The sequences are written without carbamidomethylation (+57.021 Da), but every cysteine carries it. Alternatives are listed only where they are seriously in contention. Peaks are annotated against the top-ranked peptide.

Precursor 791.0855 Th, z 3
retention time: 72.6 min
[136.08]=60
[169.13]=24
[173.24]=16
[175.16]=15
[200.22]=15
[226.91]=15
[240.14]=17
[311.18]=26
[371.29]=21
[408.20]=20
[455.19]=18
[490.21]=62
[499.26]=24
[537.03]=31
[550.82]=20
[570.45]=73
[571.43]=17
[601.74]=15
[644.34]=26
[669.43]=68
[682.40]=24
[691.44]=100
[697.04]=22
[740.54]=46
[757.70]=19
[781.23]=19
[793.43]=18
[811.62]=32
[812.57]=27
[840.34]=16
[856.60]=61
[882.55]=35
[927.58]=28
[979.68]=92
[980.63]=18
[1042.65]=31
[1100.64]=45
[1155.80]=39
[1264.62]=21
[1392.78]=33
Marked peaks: y1 = 175.16 | y3 = 371.29 | y4 = 499.26 | y5 = 570.45 | y6 = 669.43 | y7 = 740.54 | y8 = 811.62 | y9 = 882.55 | y10 = 979.68 | y19(2+) = 1042.65 | y21(3+) = 757.70 | b2 = 173.24 | b8 = 856.60 | b10 = 1100.64 | b10(2+) = 550.82 | b12 = 1392.78 | b12(2+) = 697.04 | b14(2+) = 781.23 | imm(Y) = 136.08 | y5+i = 571.43 | y10+i = 980.63
Assignment: TADGLRIEPFYEPAAAVAQPVR
How sure: 99%
Monoisotopic mass: 2370.2332 Da
Error: +0.6 ppm
Explained intensity: 59%
Cleavages seen: 14 of 21
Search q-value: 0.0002
Neutral mass: 2370.235 Da
Stretches of unproven order: G4-E8, P9-F10, Y11-E12, P20-V21

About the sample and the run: Material from Methylorubrum extorquens PA1 was analysed. Recorded for this sample: strain: PA1; material: bacterial cells. Digestion of the proteins employed trypsin. Instrument: Orbitrap Fusion; fragmentation: HCD. Expect fragment mass errors of up to 0.5 m/z.